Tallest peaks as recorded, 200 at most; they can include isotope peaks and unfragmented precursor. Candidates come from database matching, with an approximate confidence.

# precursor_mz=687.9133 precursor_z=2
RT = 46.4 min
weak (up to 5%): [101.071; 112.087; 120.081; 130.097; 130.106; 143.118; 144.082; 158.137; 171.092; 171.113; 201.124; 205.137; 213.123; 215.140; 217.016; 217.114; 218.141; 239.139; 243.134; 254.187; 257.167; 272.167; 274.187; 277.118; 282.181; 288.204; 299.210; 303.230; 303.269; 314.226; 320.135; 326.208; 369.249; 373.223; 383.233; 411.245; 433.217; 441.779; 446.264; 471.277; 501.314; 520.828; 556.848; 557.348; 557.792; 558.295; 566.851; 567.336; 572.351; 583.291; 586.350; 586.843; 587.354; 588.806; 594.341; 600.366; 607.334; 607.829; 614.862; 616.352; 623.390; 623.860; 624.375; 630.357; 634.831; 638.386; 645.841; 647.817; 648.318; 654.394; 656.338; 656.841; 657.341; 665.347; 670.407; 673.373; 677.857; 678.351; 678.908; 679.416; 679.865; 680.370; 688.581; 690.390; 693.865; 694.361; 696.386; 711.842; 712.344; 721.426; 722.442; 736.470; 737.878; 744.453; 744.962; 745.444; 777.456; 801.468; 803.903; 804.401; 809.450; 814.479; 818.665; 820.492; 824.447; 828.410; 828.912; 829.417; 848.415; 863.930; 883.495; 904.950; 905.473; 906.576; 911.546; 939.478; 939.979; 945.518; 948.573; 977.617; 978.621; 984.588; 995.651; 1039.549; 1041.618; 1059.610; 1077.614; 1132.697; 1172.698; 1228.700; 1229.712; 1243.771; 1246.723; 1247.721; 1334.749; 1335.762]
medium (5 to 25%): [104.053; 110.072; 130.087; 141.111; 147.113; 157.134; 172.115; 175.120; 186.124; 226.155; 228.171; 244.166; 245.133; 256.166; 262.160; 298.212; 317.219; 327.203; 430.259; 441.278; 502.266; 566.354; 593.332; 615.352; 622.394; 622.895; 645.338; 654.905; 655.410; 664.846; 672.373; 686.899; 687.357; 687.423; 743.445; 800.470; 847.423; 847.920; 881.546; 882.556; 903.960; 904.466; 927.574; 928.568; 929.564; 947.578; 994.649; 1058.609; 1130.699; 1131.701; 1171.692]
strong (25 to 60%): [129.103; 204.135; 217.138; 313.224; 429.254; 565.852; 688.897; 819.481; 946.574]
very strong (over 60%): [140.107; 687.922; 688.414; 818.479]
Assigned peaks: 818.48 y7; 429.25 b3; 217.14 a2; 313.22 int(K[+56.0262]K); 946.57 y8; 204.14 y2; 129.10 y1-H2O; 819.48 y7 iso1; 565.85 y9++; 1130.70 y9; 317.22 y3; 622.39 y10++; 947.58 y8 iso1; 566.35 y9++ iso1; 147.11 y1; 800.47 y7-H2O; 615.35 int(PKFEL); 622.90 y10++ iso1; 298.21 int(LK[+56.0262]); 245.13 b2; 1131.70 y9 iso1; 593.33 y5; 430.26 b3 iso1; 130.09 y1-NH3; 104.05 imm. M; 1171.69 b9; 1058.61 b8; 502.27 int(PKFE); 672.37 int(PKFELG); 226.16 int(KP); 186.12 y2-H2O; 446.26 y4; 679.42 prec-H2O++ iso1; 218.14 a2 iso1; 314.23 int(K[+56.0262]K) iso1; 721.43 y6; 678.91 prec-H2O++; 120.08 imm. F; 801.47 y7-H2O iso1; 557.35 b4; 616.35 int(PKFEL) iso1; 1172.70 b9 iso1; 1059.61 b8 iso1; 1243.77 y10; 948.57 y8 iso2; 1132.70 y9 iso2; 411.25 b3-H2O; 566.85 y9++ iso2; 673.37 int(PKFELG) iso1; 205.14 y2 iso1; 299.21 y3-H2O; 373.22 int(PKF); 215.14 int(EL-CO); 594.34 y5 iso1; 171.11 int(LG); 143.12 int(LG-CO); 556.85 y9-H2O++; 586.35 b9++; 614.86 b10++; 277.12 int(FE); 130.11 y1-H2O iso1; 243.13 int(EL)
Best match: MLK[+56.0262]KPKFELGK (confidence 0.90)
Modifications: propionylation on K3
Molecular formula: C65H111N15O15S
Precursor mass error: +1.1 ppm
Intensity explained: 44%
Taxon: Homo sapiens
Precursor neutral mass: 1373.812 Da
Order not fixed by the main ion series: none

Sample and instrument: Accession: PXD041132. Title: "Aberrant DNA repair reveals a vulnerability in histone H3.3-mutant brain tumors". Derived from Homo sapiens. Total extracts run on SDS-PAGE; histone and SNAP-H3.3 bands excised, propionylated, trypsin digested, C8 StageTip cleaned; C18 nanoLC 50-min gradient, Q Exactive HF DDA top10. The sample: strain: U2OS; material: cells (histone gel bands from total extract). Proteins were cut into peptides with trypsin. These are HCD spectra acquired on Q Exactive HF.